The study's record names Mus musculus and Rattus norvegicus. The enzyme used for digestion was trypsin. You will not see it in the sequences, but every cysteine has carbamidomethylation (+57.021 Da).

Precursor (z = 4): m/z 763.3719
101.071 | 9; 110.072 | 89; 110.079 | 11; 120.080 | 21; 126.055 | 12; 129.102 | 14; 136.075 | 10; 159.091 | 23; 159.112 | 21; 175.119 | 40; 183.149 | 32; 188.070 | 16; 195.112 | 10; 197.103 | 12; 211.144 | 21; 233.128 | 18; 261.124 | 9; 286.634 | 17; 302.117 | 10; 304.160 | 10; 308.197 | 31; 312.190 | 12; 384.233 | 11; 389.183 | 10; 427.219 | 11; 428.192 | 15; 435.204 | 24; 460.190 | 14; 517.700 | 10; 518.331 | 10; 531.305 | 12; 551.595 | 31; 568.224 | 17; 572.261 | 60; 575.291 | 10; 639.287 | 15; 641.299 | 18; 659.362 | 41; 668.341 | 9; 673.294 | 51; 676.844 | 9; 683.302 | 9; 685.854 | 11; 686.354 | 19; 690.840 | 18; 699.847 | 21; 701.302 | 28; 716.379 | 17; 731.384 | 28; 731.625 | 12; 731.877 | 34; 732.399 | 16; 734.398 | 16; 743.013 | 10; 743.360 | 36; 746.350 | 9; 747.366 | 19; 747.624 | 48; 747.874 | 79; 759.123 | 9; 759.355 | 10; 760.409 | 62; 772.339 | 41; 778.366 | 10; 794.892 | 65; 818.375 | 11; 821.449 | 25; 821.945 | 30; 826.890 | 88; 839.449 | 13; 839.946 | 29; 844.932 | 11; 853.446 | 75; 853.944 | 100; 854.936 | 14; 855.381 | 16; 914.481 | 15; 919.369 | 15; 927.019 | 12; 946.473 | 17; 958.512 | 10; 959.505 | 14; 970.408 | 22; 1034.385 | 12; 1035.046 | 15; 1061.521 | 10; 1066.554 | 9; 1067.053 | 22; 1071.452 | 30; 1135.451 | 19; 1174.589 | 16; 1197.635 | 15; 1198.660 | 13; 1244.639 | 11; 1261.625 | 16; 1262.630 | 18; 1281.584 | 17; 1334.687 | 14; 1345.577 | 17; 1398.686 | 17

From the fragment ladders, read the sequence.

The precursor, m/z 763.3719 with charge state 4+, has neutral mass 3049.458 Da.

From the C-terminus, the y series, with water plus one proton (19.018) as its origin:
y1 175.119: +156.101 = R
y2 304.160: +129.041 = E
y3 435.204: +131.044 = M
y4 572.261: +137.057 = H
y5 701.302: +129.041 = E
y6 772.339: +71.037 = A
y7 919.369: +147.030 = M(+15.99)
y8 1034.385: +115.016 = D
y9 1135.451: +101.066 = T
y11 1345.577: +210.126 = a gap (could be L/I + P, in either order)
Step from the last y ion to MH+: 1704.89 = an unread stretch

b ladder (N-terminus first), start = proton (1.007):
b? 384.233: +383.226 = an unread stretch
b? 531.305: +147.072 = F
b? 659.362: +128.057 = Q
b? 760.409: +101.047 = T
b? 914.481: +154.072 = a gap (could be G + P, in either order)
b? 1061.521: +147.040 = M(+15.99)
b? 1174.589: +113.068 = L/I
b? 1261.625: +87.036 = S
b? 1398.686: +137.061 = H

Across the two ladders, b 1398.686 to the complement of y 1345.577: 307.21 = an unread stretch

These singly charged ions give only part of the sequence: [gap 383.226]FQT[gap 154.072]M[+15.9949]LSH[gap 307.21][gap 210.126]TDM[+15.9949]AEHMER. Leu and Ile weigh the same, so both are written L.

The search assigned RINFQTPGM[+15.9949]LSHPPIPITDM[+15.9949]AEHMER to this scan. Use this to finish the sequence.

- RIN: calculated 383.228, observed 383.226
- PG: calculated 154.074, observed 154.072
- PPI: calculated 307.190, observed 307.21
- PI: calculated 210.137, observed 210.126
Peptide mass: 3049.457 Da (calculated).

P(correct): 0.99
Annotation: 853.944 b15++ isotope, 110.072 imm(H), 826.890 y14++, 747.874 parent-CH4SO++++ 2nd isotope, 853.446 b15++, 794.892 y14-CH4SO++, 760.409 b6, 572.261 y4, 673.294 y11++, 747.624 parent-CH4SO++++ isotope, 659.362 b5, 772.339 y6, 175.119 y1, 183.149 internal PI-CO, 308.197 internal PPI, 551.595 y14+++, 1071.452 y9-CH4SO, 701.302 y5, 435.204 y3, 1067.053 b19++ isotope, 970.408 y8-CH4SO, 120.080 imm(F), 699.847 b12++, 211.144 internal PI, 1135.451 y9, 747.366 parent-CH4SO++++, 641.299 y11-CH4SO++, 690.840 b12-H2O++, 1262.630 b11 isotope, 1345.577 y11, 568.224 y9++, 286.634 y4++, 1398.686 b12, 1281.584 y11-CH4SO, 1261.625 b11, 1174.589 b10, 855.381 y7-CH4SO, 919.369 y7, 914.481 b8, 428.192 y7-CH4SO++, 639.287 internal PGM[+15.9949]LSH, 1197.635 b11-CH4SO, 460.190 y7++, 1334.687 b12-CH4SO, 839.449 b7-H2O, 312.190 internal PIT, 1034.385 y8, 531.305 b4, 384.233 b3, 427.219 internal PITD, 844.932 b15-NH3++, 818.375 y14-NH3++, 778.366 y13++, 302.117 internal PGM[+15.9949], 304.160 y2, 958.512 b17++, 517.700 y8++, 518.331 internal PPIPI, 195.112 internal PP, 1061.521 b9, 261.124 internal M[+15.9949]L, 101.071 imm(Q), 1066.554 b19++, 683.302 y5-H2O, 759.123 parent-NH3++++